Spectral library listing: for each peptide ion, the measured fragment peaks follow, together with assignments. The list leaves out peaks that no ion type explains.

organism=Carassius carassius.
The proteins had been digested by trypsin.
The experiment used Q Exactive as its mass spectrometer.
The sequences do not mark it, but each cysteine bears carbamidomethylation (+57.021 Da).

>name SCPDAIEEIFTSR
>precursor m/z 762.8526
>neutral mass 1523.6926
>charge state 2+
175.118(6) y1
213.087(13) internal PD
248.070(12) b2
284.123(37) internal PDA
881.446(66) y7
994.523(44) y8
1065.558(19) y9
1277.640(100) y11
END
Chance of being right: 99%